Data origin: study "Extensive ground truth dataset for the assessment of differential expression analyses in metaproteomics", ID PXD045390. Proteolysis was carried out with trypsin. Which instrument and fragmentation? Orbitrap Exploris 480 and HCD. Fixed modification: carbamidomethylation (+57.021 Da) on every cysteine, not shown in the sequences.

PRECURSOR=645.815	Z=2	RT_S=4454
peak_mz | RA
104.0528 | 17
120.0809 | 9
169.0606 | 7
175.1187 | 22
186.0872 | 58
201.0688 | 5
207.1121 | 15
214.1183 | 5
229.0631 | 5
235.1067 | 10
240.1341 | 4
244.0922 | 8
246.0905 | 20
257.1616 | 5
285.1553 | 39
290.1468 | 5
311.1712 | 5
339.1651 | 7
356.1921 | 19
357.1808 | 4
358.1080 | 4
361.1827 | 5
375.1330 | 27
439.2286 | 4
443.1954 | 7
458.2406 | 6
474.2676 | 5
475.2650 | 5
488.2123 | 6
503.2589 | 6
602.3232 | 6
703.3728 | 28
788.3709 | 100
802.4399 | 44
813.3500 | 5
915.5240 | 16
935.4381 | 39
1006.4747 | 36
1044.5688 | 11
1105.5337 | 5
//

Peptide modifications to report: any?
No reportable modification.

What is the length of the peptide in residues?
Residue count: 12.

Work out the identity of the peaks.
175.1187 y1 +R, 290.1468 y2 +D, 788.3709 y7, 935.4381 y8 +F, 1006.4747 y9 +A, 1105.5337 y10 +V, 186.0872 b2 +AN, 285.1553 b3 +V, 356.1921 b4 +A, 503.2589 b5 +F, 169.0606 b2-NH3, 339.1651 b4-NH3, 257.1616 a3, 475.2650 a5, 214.1183 internal-NV, 104.0528 immonium M, 120.0809 immonium F

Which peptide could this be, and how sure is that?
- ANVAFPNGMVDR | 99%

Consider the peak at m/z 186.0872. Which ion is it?
The signal at m/z 186.0872 is annotated b2: the first 2 residues (AN), charge 1+.

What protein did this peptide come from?
Mannitol 2-dehydrogenase (mtlK, Q1MBI0, Rhizobium johnstonii), residues 219 to 230 (shared; other genes: 5).